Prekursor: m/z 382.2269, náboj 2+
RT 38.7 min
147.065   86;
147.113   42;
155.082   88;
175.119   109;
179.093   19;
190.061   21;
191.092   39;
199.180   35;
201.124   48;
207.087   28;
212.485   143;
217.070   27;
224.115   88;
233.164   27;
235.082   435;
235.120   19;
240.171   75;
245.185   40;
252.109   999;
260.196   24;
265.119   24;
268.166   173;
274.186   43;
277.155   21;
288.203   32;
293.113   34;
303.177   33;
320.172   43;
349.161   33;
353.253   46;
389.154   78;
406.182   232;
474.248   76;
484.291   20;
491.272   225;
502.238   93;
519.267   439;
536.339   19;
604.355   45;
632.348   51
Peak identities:
245.185 y2
252.109 b2
349.161 b3
406.182 b4
519.267 b5
632.348 b6
235.082 b2-NH3
389.154 b4-NH3
502.238 b5-NH3
224.115 a2
491.272 a5
604.355 a6
155.082 internal PG
235.120 internal HP
268.166 internal PGL
First choice: NHPGLLL
Probability: 95%
PTMs: none
Error: +0.6 ppm
Intensity explained: 73%
Backbone bonds with an ion: 5 of 6
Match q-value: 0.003
From protein: Pyruvate carboxylase, mitochondrial (PC, P11498)
Observed mass: 762.439 Da
Termini: one end was not made by the enzyme

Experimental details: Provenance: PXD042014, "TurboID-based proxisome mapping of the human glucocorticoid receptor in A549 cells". Organism(s): Homo sapiens. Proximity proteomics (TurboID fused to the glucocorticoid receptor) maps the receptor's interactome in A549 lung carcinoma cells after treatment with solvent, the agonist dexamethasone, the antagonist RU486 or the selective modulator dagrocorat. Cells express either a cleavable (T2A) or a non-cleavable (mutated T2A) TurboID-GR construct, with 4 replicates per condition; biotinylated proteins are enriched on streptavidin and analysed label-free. Recorded for this sample: strain: A549; material: cells; extract: streptavidin pull-down of biotinylated proteins. Protease: trypsin. Measured on Q Exactive HF (HCD).